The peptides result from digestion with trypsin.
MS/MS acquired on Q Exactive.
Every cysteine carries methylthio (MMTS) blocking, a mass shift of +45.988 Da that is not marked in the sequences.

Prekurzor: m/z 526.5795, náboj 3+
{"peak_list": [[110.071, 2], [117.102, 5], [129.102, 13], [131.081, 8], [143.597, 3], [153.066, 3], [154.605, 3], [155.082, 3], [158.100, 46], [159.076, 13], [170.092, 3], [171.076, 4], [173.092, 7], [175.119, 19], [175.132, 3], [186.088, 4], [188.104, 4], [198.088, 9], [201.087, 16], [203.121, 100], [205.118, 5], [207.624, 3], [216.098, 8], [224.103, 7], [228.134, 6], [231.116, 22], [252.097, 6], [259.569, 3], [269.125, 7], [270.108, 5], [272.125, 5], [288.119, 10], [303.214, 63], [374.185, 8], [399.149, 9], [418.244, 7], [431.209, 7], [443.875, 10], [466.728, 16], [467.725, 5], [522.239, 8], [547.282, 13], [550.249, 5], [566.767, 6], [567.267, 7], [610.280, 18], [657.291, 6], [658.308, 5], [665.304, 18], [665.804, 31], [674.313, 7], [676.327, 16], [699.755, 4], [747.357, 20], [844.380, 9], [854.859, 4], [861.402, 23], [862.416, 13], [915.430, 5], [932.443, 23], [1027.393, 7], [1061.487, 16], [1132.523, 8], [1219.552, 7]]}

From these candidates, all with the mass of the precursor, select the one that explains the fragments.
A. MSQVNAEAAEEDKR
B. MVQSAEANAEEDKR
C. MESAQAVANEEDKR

Answer B: MVQSAEANAEEDKR. Matched fragment ions of the b and y series: 9 for A, 18 for B and 7 for C.

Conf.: near certain, 99%
Fragment annotation:
131.081	internal SA-CO
143.597	y2-NH3^2
159.076	internal SA
173.092	internal AE-CO
175.119	y1
186.088	internal AN
188.104	internal QS-CO
198.088	internal QS-H2O
201.087	internal AE
203.121	a2
216.098	internal QS
228.134	internal VQ
231.116	b2
270.108	internal SAE-H2O
272.125	internal AEA
288.119	internal SAE
303.214	y2
374.185	y6^2
418.244	y3
431.209	y7^2
466.728	y8^2
522.239	y9-H2O^2
547.282	y4
566.767	y10^2
567.267	y10^2 iso1
610.280	y11^2
658.308	y5-H2O
665.304	y12-H2O^2
665.804	y12-NH3^2
674.313	y12^2
676.327	y5
747.357	y6
844.380	y7-NH3
861.402	y7
932.443	y8
1061.487	y9
1132.523	y10
1219.552	y11